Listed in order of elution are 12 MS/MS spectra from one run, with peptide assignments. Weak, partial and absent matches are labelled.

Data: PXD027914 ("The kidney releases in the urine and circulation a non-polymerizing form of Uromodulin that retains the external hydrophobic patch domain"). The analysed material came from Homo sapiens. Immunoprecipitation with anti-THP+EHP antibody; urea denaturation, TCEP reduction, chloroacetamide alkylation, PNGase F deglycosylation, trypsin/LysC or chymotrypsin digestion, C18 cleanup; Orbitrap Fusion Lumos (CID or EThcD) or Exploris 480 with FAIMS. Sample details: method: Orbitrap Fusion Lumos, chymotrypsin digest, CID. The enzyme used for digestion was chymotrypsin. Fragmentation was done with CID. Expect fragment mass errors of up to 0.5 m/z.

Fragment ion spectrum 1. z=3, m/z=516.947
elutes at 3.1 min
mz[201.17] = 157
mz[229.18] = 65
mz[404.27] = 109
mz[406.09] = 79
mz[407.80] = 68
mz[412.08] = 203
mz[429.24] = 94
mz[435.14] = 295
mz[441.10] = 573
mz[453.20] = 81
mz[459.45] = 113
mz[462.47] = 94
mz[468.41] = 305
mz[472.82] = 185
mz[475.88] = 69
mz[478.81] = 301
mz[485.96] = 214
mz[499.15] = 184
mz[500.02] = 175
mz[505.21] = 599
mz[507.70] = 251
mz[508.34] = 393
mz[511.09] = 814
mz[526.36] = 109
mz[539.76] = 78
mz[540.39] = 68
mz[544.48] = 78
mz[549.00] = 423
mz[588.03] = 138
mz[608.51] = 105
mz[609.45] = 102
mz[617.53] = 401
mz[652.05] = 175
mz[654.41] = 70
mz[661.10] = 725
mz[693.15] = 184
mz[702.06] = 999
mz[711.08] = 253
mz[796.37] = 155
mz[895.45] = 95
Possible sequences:
* DLSHGSAQVKGHGKK (99%)
Calculated monoisotopic mass: 1547.8168 Da
Neutral mass: 1547.819 Da
Cleavage: one end was not made by the enzyme
Assigned peaks: 201.17 (a2) | 229.18 (b2) | 412.08 (y12³⁺) | 435.14 (b4-H2O or y13-H2O³⁺) | 441.10 (y13³⁺ or y8²⁺) | 453.20 (b4) | 468.41 (b14³⁺) | 478.81 (y14³⁺) | 508.34 (y5-H2O) | 511.09 (p-H2O³⁺) | 526.36 (y5) | 539.76 (y11-H2O²⁺) | 549.00 (y11²⁺) | 608.51 (y12-H2O²⁺) | 617.53 (y12²⁺) | 652.05 (y13-H2O²⁺) | 654.41 (y6) | 661.10 (y13²⁺) | 693.15 (b14-H2O²⁺) | 702.06 (b14²⁺) | 796.37 (b8) | 895.45 (b9)

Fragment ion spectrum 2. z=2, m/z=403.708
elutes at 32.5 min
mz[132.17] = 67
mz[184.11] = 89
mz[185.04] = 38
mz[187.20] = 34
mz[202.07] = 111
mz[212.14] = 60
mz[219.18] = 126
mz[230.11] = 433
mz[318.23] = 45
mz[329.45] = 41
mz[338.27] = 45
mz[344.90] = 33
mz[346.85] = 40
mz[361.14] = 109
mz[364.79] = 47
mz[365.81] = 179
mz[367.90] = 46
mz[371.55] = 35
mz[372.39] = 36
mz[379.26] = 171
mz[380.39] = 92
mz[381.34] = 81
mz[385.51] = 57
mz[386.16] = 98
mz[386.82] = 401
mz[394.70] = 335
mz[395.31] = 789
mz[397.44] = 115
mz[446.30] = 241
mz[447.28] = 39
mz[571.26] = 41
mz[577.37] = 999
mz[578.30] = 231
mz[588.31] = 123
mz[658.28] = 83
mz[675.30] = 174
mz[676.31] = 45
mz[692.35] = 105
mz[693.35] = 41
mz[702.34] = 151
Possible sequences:
* NDMKVSL (99%)
Calculated monoisotopic mass: 805.4004 Da
Neutral mass: 805.401 Da
Cleavage: one end was not made by the enzyme
Assigned peaks: 132.17 (y1) | 202.07 (a2) | 212.14 (b2-H2O) | 219.18 (y2) | 230.11 (b2) | 318.23 (y3) | 346.85 (y6²⁺) | 361.14 (b3) | 394.70 (p-H2O²⁺) | 446.30 (y4) | 447.28 (y4 iso1) | 571.26 (b5-NH3) | 577.37 (y5) | 578.30 (y5 iso1) | 588.31 (b5) | 658.28 (b6-NH3) | 675.30 (b6) | 676.31 (b6 iso1) | 692.35 (y6) | 693.35 (y6 iso1)

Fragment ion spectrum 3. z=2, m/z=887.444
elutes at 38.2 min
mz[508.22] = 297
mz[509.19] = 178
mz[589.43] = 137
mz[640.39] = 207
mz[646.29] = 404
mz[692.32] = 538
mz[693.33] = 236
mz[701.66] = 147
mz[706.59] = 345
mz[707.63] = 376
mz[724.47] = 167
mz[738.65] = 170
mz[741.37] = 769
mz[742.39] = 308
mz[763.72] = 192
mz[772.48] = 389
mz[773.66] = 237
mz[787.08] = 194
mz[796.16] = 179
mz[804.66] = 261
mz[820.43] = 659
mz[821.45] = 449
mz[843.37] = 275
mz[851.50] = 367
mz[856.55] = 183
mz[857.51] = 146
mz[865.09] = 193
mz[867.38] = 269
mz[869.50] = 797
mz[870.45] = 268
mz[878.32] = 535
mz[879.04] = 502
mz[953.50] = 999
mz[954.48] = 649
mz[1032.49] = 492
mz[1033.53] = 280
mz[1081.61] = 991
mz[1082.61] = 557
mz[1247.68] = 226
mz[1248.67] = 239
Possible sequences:
* NIRQQTPDKPSPNMF picked at isotope +1 (99%)
Calculated monoisotopic mass: 1771.8676 Da
Neutral mass: 1772.873 Da (M+1 peak)
Assigned peaks: 508.22 (y4) | 640.39 (b5) | 692.32 (y6) | 693.33 (y6 iso1) | 724.47 (b6-NH3) | 741.37 (b6) | 742.39 (b6 iso1) | 820.43 (y7) | 821.45 (y7 iso1) | 878.32 (p-H2O²⁺) | 953.50 (b8) | 954.48 (b8 iso1) | 1032.49 (y9) | 1033.53 (y9 iso1) | 1081.61 (b9) | 1082.61 (b9 iso1) | 1247.68 (b11-H2O) | 1248.67 (b11-NH3)

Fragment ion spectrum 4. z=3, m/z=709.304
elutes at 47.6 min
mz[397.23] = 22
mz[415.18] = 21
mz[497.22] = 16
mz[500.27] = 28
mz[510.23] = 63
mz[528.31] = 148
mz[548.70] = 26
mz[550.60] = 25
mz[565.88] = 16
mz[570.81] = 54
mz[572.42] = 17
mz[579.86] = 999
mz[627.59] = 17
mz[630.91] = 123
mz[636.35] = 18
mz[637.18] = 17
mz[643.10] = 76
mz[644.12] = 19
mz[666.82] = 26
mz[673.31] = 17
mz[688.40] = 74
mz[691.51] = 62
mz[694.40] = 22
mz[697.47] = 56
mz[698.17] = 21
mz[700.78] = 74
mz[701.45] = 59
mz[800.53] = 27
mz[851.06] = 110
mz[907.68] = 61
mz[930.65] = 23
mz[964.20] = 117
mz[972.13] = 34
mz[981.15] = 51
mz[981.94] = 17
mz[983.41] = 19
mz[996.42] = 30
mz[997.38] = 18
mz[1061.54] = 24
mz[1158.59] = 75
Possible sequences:
* TEHQVVSSDFN[Deamidated]SDTHSSTF (85%)
Calculated monoisotopic mass: 2124.8872 Da
Neutral mass: 2124.890 Da
Assigned peaks: 666.82 (b12²⁺) | 694.40 (b6) | 930.65 (b17²⁺) | 981.15 (b18²⁺) | 983.41 (b9) | 996.42 (y9) | 997.38 (y9 iso1)

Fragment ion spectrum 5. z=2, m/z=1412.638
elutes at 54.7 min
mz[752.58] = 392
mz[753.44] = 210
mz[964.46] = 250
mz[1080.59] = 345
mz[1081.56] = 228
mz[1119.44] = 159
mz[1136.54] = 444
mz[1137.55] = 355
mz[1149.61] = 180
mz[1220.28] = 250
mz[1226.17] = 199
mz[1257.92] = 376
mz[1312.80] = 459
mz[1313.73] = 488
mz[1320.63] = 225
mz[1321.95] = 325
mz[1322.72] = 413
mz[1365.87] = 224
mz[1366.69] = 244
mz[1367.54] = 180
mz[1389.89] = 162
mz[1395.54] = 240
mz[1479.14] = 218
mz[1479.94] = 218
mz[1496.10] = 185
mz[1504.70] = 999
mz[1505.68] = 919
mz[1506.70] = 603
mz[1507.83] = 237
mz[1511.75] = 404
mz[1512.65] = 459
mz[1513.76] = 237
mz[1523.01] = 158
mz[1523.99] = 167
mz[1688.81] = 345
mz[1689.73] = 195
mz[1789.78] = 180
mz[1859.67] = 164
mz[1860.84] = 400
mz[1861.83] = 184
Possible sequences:
* SANLHGGDLVANYPYDETRSGSAHEY picked at isotope +1 (80%)
* SANLHGGDLVAN[Deamidated]YPYDETRSGSAHEY (5%)
A deamidated peptide is hard to tell from a heavier isotope of the unmodified one.
Neutral mass: 2823.261 Da (M+1 peak)
Assigned peaks (top candidate): 752.58 (b8) | 753.44 (b8 iso1) | 964.46 (b10) | 1119.44 (y10-NH3) | 1136.54 (y10) | 1137.55 (y10 iso1) | 1149.61 (b12) | 1312.80 (b13) | 1321.95 (b25²⁺) | 1511.75 (y13) | 1512.65 (y13 iso1) | 1859.67 (y16)

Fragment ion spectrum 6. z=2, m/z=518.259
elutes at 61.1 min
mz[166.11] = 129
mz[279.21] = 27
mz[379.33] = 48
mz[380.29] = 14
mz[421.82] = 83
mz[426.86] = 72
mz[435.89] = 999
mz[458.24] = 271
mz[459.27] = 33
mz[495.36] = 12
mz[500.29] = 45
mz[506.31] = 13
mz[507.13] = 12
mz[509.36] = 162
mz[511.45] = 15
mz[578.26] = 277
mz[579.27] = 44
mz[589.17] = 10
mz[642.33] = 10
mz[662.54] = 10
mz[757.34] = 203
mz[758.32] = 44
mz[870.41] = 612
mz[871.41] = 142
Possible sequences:
* DRSVPSDIF (99%)
Calculated monoisotopic mass: 1034.5033 Da
Neutral mass: 1034.503 Da
Cleavage: one end was not made by the enzyme
Assigned peaks: 166.11 (y1) | 279.21 (y2) | 379.33 (b7²⁺) | 426.86 (b8-H2O²⁺) | 435.89 (b8²⁺) | 458.24 (b4) | 459.27 (b4 iso1) | 509.36 (p-H2O²⁺) | 578.26 (y5) | 579.27 (y5 iso1) | 642.33 (b6) | 757.34 (b7) | 758.32 (b7 iso1) | 870.41 (b8) | 871.41 (b8 iso1)

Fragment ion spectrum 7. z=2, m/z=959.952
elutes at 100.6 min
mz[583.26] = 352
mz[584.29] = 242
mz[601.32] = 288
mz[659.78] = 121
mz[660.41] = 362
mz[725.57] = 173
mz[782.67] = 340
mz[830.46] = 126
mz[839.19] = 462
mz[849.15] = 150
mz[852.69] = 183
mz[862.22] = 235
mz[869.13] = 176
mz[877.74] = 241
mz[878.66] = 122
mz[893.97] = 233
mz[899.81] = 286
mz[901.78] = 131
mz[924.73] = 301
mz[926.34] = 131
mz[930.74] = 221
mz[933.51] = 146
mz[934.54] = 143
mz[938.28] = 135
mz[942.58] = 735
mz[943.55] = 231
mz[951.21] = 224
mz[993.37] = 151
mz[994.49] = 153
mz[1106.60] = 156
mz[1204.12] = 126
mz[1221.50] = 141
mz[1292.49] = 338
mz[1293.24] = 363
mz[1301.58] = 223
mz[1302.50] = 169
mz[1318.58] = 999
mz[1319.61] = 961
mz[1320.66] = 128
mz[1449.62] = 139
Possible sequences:
* EILNMPN[Deamidated]LNEEQRNGF (95%)
Calculated monoisotopic mass: 1917.8891 Da
Neutral mass: 1917.889 Da
Assigned peaks: 583.26 (b5-H2O) | 601.32 (b5) | 659.78 (y11²⁺) | 725.57 (y12²⁺) | 782.67 (y13²⁺) | 839.19 (y14²⁺) | 849.15 (b14²⁺) | 926.34 (b8) | 951.21 (p-H2O²⁺) | 993.37 (y8) | 1106.60 (y9) | 1221.50 (y10) | 1301.58 (y11-NH3) | 1302.50 (y11-NH3 iso1) | 1318.58 (y11) | 1319.61 (y11 iso1) | 1449.62 (y12)

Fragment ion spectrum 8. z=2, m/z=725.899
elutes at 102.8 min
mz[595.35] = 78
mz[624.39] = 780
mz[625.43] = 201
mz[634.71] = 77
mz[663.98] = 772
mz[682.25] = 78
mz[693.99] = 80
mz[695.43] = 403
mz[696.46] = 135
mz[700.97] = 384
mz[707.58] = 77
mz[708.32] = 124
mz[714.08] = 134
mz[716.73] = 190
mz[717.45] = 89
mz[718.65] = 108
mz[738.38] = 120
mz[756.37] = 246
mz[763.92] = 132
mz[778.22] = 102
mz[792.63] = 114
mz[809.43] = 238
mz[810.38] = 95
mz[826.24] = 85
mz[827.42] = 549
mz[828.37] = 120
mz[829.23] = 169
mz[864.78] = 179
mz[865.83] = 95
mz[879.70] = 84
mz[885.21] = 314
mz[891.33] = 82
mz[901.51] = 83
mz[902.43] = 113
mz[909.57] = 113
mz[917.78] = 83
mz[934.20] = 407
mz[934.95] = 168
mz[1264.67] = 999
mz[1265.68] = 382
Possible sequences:
* TSGPAQTLAPGLGLPA (90%)
Calculated monoisotopic mass: 1449.7827 Da
Neutral mass: 1449.783 Da
Cleavage: one end was not made by the enzyme
Assigned peaks: 624.39 (y7) | 625.43 (y7 iso1) | 695.43 (y8) | 696.46 (y8 iso1) | 738.38 (b8-H2O) | 756.37 (b8) | 809.43 (b9-H2O) | 827.42 (b9) | 828.37 (b9 iso1) | 909.57 (y10) | 1264.67 (b14) | 1265.68 (b14 iso1)

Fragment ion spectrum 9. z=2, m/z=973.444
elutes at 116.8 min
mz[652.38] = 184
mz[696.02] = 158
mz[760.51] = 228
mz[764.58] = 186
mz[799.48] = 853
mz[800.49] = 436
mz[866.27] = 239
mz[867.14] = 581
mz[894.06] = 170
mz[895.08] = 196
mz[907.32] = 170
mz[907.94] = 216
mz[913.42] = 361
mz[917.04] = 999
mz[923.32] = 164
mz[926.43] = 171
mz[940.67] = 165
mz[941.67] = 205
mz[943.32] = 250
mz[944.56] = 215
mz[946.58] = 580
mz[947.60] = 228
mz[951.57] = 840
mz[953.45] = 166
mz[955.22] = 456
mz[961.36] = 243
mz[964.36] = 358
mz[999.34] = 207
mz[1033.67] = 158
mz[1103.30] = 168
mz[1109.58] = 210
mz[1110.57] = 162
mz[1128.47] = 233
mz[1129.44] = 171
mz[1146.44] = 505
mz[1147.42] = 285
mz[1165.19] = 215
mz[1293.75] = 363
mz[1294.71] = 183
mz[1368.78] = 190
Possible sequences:
* M[Oxidation]VDSEEEYFPEEIAKL picked at isotope +1 (90%)
Calculated monoisotopic mass: 1943.8710 Da
Neutral mass: 1944.873 Da (M+1 peak)
Assigned peaks: 799.48 (y7) | 800.49 (y7 iso1) | 946.58 (y8) | 947.60 (y8 iso1) | 964.36 (p-H2O²⁺) | 999.34 (b8) | 1109.58 (y9) | 1110.57 (y9 iso1) | 1128.47 (b9-H2O) | 1129.44 (b9-H2O iso1) | 1146.44 (b9) | 1147.42 (b9 iso1)

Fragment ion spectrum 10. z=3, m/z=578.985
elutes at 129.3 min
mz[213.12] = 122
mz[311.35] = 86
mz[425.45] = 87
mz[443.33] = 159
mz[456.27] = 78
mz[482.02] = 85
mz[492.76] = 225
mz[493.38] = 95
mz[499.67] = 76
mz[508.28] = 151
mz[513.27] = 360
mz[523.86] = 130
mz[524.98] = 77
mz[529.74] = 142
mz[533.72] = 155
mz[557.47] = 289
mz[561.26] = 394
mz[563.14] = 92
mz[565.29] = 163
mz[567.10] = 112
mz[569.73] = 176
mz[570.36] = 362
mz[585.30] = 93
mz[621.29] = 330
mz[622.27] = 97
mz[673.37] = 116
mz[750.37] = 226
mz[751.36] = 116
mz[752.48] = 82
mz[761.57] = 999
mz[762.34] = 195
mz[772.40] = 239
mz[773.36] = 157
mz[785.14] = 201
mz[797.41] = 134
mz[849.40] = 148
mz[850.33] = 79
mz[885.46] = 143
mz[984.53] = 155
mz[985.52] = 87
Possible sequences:
* VLPSFEVIVEPTEKF picked at isotope +1 (99%)
Calculated monoisotopic mass: 1732.9287 Da
Neutral mass: 1733.933 Da (M+1 peak)
Assigned peaks: 213.12 (b2) | 311.35 (y5²⁺) | 425.45 (y7²⁺) | 443.33 (b8²⁺) | 482.02 (y8²⁺) | 492.76 (b9²⁺) | 557.47 (b10²⁺) | 621.29 (y5) | 622.27 (y5 iso1) | 673.37 (b6) | 750.37 (y6) | 751.36 (y6 iso1) | 761.57 (y13²⁺) | 772.40 (b7) | 785.14 (b14²⁺) | 849.40 (y7) | 850.33 (y7 iso1) | 885.46 (b8) | 984.53 (b9) | 985.52 (b9 iso1)

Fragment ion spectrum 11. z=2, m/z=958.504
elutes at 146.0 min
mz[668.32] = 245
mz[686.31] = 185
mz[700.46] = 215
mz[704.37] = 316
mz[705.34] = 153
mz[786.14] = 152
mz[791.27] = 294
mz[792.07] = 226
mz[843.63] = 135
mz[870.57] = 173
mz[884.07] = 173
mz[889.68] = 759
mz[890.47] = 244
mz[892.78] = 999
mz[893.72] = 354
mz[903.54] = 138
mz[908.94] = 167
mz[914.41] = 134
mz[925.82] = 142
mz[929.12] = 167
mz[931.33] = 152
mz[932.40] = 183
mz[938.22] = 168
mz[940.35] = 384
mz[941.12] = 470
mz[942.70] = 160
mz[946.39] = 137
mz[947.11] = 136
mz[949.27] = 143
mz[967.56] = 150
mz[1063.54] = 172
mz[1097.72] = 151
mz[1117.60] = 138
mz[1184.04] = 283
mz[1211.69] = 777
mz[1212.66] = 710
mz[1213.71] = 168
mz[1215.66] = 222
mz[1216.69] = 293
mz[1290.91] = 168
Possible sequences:
* STTM[Oxidation]GPLPPFAVAQGAQLL picked at isotope +1 (20%)
* SGSLLNNAIKGGVEDEVTL (10%)
The evidence is split between these peptides.
Neutral mass: 1914.993 Da (M+1 peak)
Assigned peaks (top candidate): 686.31 (b7-H2O) | 700.46 (y7) | 704.37 (b7) | 705.34 (b7 iso1) | 870.57 (y9) | 949.27 (p-H2O²⁺) | 1211.69 (y12) | 1212.66 (y12 iso1) | 1215.66 (b12)

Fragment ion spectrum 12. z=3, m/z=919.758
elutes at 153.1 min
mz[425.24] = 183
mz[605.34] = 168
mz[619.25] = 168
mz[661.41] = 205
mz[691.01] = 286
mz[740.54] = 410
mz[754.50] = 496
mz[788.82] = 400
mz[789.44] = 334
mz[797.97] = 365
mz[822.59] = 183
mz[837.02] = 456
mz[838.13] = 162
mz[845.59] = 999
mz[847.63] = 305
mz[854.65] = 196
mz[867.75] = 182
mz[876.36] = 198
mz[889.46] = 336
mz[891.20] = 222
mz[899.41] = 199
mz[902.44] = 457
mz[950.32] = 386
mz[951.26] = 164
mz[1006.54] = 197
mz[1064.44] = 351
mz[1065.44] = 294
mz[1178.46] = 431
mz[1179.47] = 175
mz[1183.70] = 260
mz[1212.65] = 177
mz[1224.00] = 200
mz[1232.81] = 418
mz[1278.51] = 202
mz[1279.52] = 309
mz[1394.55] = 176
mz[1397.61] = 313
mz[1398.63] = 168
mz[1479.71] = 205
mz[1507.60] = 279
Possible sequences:
* M[Oxidation]ISRTPEVTC[Trioxidation]VVVDVSQDDPEVQF (35%)
Neutral mass: 2756.252 Da
Assigned peaks: 605.34 (b5) | 619.25 (y5) | 691.01 (b12²⁺) | 740.54 (b13²⁺) | 797.97 (b14²⁺) | 847.63 (b15²⁺) | 891.20 (b16²⁺) | 1064.44 (y9) | 1065.44 (y9 iso1) | 1224.00 (b22-NH3²⁺ or b22-H2O²⁺) | 1232.81 (b22²⁺) | 1278.51 (y11) | 1479.71 (b13)